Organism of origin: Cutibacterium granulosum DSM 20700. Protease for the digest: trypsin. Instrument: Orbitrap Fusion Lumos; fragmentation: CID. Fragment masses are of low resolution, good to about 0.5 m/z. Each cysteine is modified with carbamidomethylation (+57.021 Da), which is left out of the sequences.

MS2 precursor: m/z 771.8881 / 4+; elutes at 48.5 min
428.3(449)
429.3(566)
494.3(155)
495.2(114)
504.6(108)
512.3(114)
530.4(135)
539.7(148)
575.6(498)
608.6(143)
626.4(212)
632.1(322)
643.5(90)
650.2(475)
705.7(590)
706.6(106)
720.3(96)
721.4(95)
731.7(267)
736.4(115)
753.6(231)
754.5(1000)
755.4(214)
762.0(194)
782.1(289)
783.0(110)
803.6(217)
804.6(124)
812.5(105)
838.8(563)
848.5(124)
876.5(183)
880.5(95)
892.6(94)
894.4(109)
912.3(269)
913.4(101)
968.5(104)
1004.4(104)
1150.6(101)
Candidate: IDEHRDQLAAIM[Oxidation]ITYPSTHGVYEPGVR (confident)
Mods: oxidation on M12
Chemical formula: C135H210N38O43S
Calculated monoisotopic mass: 3083.5135 Da
Error: +3.2 ppm
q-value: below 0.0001
Order not shown by the fragments: I1-Q7, L8-A9, P16-H19, G20-V21, Y22-E23, P24-R27
Peaks accounted for: y4 = 428.3, b9 2+ = 539.7, b10 2+ = 575.6, y16 3+ = 608.6, b11 2+ = 632.1, y12 2+ = 650.2, b12 2+ = 705.7, y6 = 720.3, b13 2+ = 762.0, y14 2+ = 782.1, b14-H2O 2+ = 803.6, b14 2+ = 812.5, y15 2+ = 838.8, y8 = 876.5, b7 = 894.4, y16 2+ = 912.3, y17 2+ = 968.5, y18 2+ = 1004.4